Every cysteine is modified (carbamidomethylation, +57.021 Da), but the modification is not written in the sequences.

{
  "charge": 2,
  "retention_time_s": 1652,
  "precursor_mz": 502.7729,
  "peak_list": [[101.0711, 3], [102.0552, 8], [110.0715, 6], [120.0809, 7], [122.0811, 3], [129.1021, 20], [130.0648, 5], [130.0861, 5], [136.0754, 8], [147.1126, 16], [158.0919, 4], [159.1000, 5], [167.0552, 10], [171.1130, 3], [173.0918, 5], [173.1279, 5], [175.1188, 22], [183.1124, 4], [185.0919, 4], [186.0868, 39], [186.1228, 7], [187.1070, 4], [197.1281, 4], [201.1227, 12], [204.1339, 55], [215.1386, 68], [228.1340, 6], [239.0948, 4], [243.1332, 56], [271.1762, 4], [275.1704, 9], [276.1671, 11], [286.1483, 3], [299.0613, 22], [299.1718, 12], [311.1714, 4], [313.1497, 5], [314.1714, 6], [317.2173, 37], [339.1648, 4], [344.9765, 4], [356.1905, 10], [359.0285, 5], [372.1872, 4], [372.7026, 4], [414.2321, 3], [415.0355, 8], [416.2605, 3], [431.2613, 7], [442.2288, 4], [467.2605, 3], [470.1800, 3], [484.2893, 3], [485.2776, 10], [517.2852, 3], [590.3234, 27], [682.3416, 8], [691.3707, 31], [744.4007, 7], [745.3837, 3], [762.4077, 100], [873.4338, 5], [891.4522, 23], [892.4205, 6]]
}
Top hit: LEATSSQLR, very high
Chemical formula: C41H73N13O16
Precursor mass error: +1.4 ppm
Explained intensity: 49%
Cleavages seen: 6 of 8
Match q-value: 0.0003
Neutral mass: 1003.531 Da
Order not fixed by the main ion series: Q7-L8
Explained peaks: 101.0711: imm(Q) | 102.0552: imm(E) | 158.0919: y1-NH3 | 173.0918: int. AT | 175.1188: y1 | 215.1386: a2 | 243.1332: b2 | 271.1762: y2-NH3 | 314.1714: b3 | 372.7026: y7-H2O++ | 416.2605: y3 | 485.2776: y4-H2O | 590.3234: y5 | 691.3707: y6 | 744.4007: y7-H2O | 745.3837: y7-NH3 | 762.4077: y7 | 873.4338: y8-H2O | 891.4522: y8

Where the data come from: The material is from Marchantia polymorpha. Sample conditions: run type: fraction series; material: thallus with rhizoids; pooled conditions: Tak-1, Tak-2, Mpfer-1, Mpmri-1; extract: strong cation exchange fractionation; fraction: SCX fraction 6. Protease used: trypsin. Fragmentation by HCD; spectra measured on Q Exactive Plus.